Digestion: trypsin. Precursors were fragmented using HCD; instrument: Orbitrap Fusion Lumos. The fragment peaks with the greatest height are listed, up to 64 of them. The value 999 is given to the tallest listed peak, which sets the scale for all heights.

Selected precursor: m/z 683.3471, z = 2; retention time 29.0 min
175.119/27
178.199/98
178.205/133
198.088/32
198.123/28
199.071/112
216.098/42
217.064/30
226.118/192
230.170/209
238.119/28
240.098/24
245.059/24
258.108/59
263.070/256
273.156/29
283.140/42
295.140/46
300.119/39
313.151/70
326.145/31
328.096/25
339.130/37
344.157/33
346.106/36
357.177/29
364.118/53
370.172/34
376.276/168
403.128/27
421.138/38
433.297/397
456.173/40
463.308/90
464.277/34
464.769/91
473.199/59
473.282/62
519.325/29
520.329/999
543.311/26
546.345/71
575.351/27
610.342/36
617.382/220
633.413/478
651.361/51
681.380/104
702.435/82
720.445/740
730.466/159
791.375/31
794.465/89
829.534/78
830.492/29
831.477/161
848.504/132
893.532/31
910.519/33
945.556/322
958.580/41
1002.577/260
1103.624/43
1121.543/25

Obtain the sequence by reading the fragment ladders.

Precursor record: m/z 683.3471 | charge 2+ | neutral mass 1364.680 Da.

y-ion ladder, read starting at the C-terminus, from H2O plus a proton (19.018):
y1 376.276: +357.258 = K(+229.16)
y2 433.297: +57.021 = G
y3 520.329: +87.032 = S
y4 633.413: +113.084 = L/I
y5 720.445: +87.032 = S
y6 848.504: +128.059 = Q
y7 945.556: +97.052 = P
y8 1002.577: +57.021 = G
y9 1103.624: +101.047 = T
From the final y ion to the whole peptide (MH+): 262.06 = a gap (could be D + M(+15.99), or M + M, in either order)

b ladder as read from the N-terminus, with a proton (1.007) as the base:
b2 263.070: +262.063 = a gap (could be D + M(+15.99), or M + M, in either order)
b3 364.118: +101.048 = T
b4 421.138: +57.020 = G

Sequence with mass gaps: (262.063 Da)TGPQSLSGK[TMT6plex]. L = Leu or Ile.

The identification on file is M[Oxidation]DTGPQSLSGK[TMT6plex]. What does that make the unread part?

262.063 = M[Oxidation]D (calculated 262.062)
Calculated mass 1364.681 Da; observed 1364.680 Da.

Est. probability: 99%
What each peak is: {"376.276": "y1", "433.297": "y2", "520.329": "y3", "633.413": "y4", "720.445": "y5", "848.504": "y6", "945.556": "y7", "473.282": "y7²⁺", "1002.577": "y8", "1103.624": "y9", "263.070": "b2", "364.118": "b3", "421.138": "b4", "702.435": "y5-H2O", "830.492": "y6-H2O", "831.477": "y6-NH3", "464.277": "y7-H2O²⁺", "464.769": "y7-NH3²⁺", "543.311": "y9-H2O²⁺", "199.071": "b2-CH4SO", "245.059": "b2-H2O", "300.119": "b3-CH4SO", "346.106": "b3-H2O", "403.128": "b4-H2O", "198.088": "internal QS-H2O", "198.123": "internal PQ-CO", "216.098": "internal QS", "226.118": "internal PQ", "283.140": "internal GPQ", "295.140": "internal PQS-H2O", "313.151": "internal PQS", "370.172": "internal GPQS", "230.170": "intact tag"}